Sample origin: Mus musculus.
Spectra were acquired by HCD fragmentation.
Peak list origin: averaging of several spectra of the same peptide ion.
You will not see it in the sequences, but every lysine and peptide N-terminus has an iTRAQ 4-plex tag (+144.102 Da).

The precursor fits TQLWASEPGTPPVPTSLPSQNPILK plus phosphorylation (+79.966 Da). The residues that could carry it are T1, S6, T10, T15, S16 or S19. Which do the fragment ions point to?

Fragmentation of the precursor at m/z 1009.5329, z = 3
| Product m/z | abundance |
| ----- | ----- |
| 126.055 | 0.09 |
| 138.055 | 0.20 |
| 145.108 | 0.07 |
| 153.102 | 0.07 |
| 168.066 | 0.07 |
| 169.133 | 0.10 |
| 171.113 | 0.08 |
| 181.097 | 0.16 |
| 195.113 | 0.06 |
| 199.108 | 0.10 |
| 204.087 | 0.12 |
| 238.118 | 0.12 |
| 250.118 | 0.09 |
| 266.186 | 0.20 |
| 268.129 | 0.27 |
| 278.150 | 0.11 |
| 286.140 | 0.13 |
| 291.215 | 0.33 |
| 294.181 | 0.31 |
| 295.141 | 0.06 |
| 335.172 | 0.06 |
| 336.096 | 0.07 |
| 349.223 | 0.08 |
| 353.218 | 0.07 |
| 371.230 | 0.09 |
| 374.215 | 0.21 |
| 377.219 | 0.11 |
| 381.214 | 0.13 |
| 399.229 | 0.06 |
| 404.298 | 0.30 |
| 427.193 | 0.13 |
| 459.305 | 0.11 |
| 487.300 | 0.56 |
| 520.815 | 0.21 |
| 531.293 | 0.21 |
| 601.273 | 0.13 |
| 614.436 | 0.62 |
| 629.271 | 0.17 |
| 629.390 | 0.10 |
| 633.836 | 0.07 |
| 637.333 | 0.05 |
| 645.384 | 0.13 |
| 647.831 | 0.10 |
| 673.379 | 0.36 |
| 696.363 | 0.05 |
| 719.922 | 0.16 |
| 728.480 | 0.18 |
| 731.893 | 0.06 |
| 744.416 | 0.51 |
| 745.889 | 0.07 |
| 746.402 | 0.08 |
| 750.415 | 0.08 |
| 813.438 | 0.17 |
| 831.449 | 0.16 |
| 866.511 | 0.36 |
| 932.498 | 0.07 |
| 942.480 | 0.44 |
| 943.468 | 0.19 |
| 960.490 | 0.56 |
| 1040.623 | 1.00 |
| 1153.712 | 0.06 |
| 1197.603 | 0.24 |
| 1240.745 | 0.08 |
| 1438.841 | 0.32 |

The residue carrying it is T10: TQLWASEPGT(+79.97)PPVPTSLPSQNPILK. The fragment evidence, b6 at 831.449 and b7 at 960.490, agrees with T10 but not with S6. ion(s): y12^2 at 719.922, y15^2 at 866.511 and y12 at 1438.841 | fits: T10 | does not fit: T15. The ions y12^2 at 719.922, y15^2 at 866.511 and y12 at 1438.841 fit T10 and not S16.

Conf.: near certain
Peak annotations:
  145.108 intact tag
  171.113 internal PT-28
  181.097 internal PT-18
  195.113 internal PP
  199.108 internal PT
  268.129 internal PTS-18
  286.140 internal PTS
  291.215 y1
  294.181 internal PPV
  336.096 internal PGT(+79.97)
  374.215 b2
  399.229 internal PTSL
  404.298 y2
  427.193 internal PSQN
  459.305 a3
  487.300 b3
  520.815 y8^2
  614.436 y4
  629.271 internal PGT(+79.97)PPV
  637.333 internal PSQNPI
  645.384 a4
  673.379 b4
  719.922 y12^2
  728.480 y5
  744.416 b5
  813.438 b6-18
  831.449 b6
  866.511 y15^2
  932.498 a7
  942.480 b7-18
  943.468 b7-17
  960.490 b7
  1040.623 y8
  1153.712 y9
  1197.603 b10-98
  1240.745 y10
  1438.841 y12